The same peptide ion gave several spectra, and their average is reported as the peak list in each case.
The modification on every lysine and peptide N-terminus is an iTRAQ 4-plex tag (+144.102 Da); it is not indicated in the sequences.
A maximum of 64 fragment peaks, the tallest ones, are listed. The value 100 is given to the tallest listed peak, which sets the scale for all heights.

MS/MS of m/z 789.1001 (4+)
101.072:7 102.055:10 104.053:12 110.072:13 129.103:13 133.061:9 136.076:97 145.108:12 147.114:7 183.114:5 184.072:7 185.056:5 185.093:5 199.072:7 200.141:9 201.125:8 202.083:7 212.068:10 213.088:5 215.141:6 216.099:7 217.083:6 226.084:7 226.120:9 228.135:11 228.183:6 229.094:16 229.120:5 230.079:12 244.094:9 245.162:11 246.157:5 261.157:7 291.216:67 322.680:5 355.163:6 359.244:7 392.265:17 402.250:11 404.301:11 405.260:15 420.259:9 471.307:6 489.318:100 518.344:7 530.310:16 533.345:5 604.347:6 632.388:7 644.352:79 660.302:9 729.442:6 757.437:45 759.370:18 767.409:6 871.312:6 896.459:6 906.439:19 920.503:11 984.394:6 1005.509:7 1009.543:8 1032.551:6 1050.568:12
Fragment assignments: 291.216 y1+ +K, 392.265 y2+ +T, 489.318 y3+ +P, 245.162 y3++, 604.347 y4+ +D, 767.409 y5+ +Y, 896.459 y6+ +E, 1009.543 y7+ +L, 246.157 b1+ +T, 359.244 b2+ +L, 530.310 b4+ +GN, 644.352 b5+ +N, 757.437 b6+ +L, 920.503 b7+ +Y, 471.307 y3-H2O+, 729.442 a6+, 185.093 int DP-CO, 200.141 int NL-CO, 213.088 int DP, 216.099 int NE-CO, 226.084 int NE-H2O, 228.135 int NL, 229.094 int NN, 244.094 int NE, 102.055 E immonium, 104.053 M immonium, 110.072 H immonium, 136.076 Y immonium, 145.108 tag ion
What it could be:
1. TLGNNLYMNNES(ph)GDEHMLEYDPTK, 0.95
Formula: C125[13C]6H202N33[15N]2O49PS2
Theoretical neutral mass: 3152.3712 Da
Matched intensity: 67%

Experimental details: Sample species: Plasmodium falciparum. Peptides were fragmented with HCD.